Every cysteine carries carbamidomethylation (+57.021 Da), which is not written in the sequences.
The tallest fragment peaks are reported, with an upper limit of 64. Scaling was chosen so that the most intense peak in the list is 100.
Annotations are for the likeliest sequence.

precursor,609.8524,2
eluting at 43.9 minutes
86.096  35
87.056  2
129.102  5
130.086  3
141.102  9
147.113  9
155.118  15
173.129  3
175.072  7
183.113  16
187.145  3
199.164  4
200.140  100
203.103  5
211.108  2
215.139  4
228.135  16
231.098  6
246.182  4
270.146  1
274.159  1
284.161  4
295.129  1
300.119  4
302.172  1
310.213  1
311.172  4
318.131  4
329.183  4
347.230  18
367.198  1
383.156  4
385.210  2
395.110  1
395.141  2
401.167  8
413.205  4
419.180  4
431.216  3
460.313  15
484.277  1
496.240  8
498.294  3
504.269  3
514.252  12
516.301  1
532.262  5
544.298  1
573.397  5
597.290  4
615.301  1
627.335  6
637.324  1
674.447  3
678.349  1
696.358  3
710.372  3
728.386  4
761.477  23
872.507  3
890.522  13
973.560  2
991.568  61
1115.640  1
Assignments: y1 +K 147.113 | y2 +V 246.182 | y3 +T 347.230 | y4 +I 460.313 | y5 +I 573.397 | y6 +T 674.447 | y7 +S 761.477 | y8 +E 890.522 | y9 +T 991.568 | b2 +NI 228.135 | b3 +T 329.183 | y1-H2O 129.102 | y1-NH3 130.086 | y8-H2O 872.507 | y9-H2O 973.560 | b2-NH3 211.108 | b3-H2O 311.172 | a1 87.056 | a2 200.140 | internal IT-CO 187.145 | internal TE-CO 203.103 | internal IT 215.139 | internal TE 231.098 | internal STI-H2O 284.161 | internal TES-H2O 300.119 | internal STI 302.172 | internal TES 318.131 | internal TEST 419.180 | internal ITES 431.216 | L/I immonium 86.096
Leading candidate: NITESTIITVK
P(correct): 0.99
PTMs: none
Chemical formula: C53H95N13O19
Calculated mass: 1217.6867 Da
Mass error: +2.9 ppm
Matched intensity: 72%
Order taken from the database: N1-I2

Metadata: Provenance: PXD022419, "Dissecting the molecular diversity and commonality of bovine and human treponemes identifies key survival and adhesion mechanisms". Sample details: organism: Treponema phagedenis; material: cell pellet. The digesting enzyme was trypsin. Spectra from Q Exactive.